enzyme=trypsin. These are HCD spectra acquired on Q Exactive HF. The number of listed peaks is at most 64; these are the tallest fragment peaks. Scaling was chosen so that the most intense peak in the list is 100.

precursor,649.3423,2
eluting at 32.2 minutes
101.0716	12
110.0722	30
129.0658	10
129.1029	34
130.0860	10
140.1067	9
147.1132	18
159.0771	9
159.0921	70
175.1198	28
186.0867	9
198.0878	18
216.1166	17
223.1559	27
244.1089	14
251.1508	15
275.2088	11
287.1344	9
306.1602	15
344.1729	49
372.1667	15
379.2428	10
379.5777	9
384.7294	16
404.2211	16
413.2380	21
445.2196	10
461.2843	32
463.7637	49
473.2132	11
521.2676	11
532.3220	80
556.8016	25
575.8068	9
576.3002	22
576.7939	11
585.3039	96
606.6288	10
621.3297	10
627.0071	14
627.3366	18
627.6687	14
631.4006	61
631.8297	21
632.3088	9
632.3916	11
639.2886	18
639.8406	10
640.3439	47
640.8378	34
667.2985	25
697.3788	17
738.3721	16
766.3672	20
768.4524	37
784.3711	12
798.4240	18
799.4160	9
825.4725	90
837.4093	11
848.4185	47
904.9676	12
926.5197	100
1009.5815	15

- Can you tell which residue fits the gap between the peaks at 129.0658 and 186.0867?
  Gap of 57.0209 observed, consistent with residue mass 57.0215 for glycine (G).

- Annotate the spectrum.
  y1+ (147.1132), y4+ (461.2843), y5+ (532.3220), y6+ (631.4006), y7+ (768.4524), y7++ (384.7294), y8+ (825.4725), y8++ (413.2380), y9+ (926.5197), y9++ (463.7637), y10++ (556.8016), y11++ (585.3039), b2+ (129.0658), b3+ (186.0867), b4+ (372.1667), b5+ (473.2132), b7+ (667.2985), b8+ (766.3672), b9+ (837.4093), b12++ (576.3002), y1-H2O+ (129.1029), y1-NH3+ (130.0860), y11-NH3++ (576.7939), a2+ (101.0716), a4+ (344.1729), a5+ (445.2196), a8+ (738.3721), p-H2O++ (640.3439), p-NH3++ (640.8378), TG internal (159.0771), GW internal (244.1089), imm H (110.0722), imm W (159.0921)

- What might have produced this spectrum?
  GAGWTGHVAGTRK
Reliability: almost certain, 99%

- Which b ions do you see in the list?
  b2, b3, b4, b5, b7, b8, b9 and b12.

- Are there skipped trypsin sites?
  It contains 1, located after R12.

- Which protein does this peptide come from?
  Nicotinate-nucleotide pyrophosphorylase [carboxylating] (QPRT, Q15274), residues 127 to 139.

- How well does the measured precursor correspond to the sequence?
  theoretical_mz=649.3416; error=+1.0 ppm.